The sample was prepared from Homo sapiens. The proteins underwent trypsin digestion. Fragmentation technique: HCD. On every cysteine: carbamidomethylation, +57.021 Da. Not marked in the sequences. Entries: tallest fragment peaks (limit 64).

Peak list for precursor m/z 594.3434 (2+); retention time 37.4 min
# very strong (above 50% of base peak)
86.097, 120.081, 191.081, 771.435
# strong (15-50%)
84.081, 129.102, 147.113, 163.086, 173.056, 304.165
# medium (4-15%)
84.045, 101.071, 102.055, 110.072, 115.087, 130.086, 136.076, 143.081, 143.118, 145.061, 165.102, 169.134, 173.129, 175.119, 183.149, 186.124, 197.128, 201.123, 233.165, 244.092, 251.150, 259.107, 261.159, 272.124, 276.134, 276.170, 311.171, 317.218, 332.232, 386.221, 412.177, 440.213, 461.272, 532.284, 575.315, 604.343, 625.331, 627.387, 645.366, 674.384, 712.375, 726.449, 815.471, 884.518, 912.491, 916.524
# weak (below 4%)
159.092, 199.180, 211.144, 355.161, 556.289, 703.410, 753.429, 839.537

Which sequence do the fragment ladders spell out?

Charge 2+ and m/z 594.3434 put the neutral mass of the precursor at 1186.672 Da.

Start at 19.018 (water plus a proton) and follow the y series from the C-terminus:
y1 147.113: +128.095 = K
y3 332.232: +185.119 = a gap consistent with G + K
y4 461.272: +129.040 = E
y5 575.315: +114.043 = N
y6 674.384: +99.069 = V
y7 771.435: +97.051 = P
y8 884.518: +113.083 = L/I
Gap from the last y ion to MH+: 303.16 = a gap consistent with F + R

From a start of one proton (1.007), the b ions read from the N-terminal end:
b1 191.081: +190.074 = F with the terminal +43.01
b2 304.165: +113.084 = L/I

The steps fix [Carbamyl]-FLLPVNE<gap 185.119>K, where a mass stands for residues that they leave open. I and L are not distinguished.

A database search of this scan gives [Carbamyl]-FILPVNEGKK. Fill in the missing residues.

- GK: calculated 185.116, observed 185.119
Peptide mass: 1186.671 Da (calculated).

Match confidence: 0.99
Peak annotations:
  84.045 imm E-H2O
  84.081 imm K-NH3
  86.097 imm L/I
  102.055 imm E
  120.081 imm F
  129.102 y1-H2O
  130.086 y1-NH3
  147.113 y1
  163.086 a1
  169.134 internal-PV-CO
  183.149 internal-LP-CO
  186.124 internal-GK
  191.081 b1
  197.128 internal-PV
  211.144 internal-LP
  244.092 internal-NE
  276.170 a2
  304.165 b2
  311.171 internal-PVN
  332.232 y3
  386.221 y7^2
  440.213 internal-PVNE
  461.272 y4
  575.315 y5
  625.331 internal-PVNEGK
  674.384 y6
  753.429 y7-H2O
  771.435 y7
  884.518 y8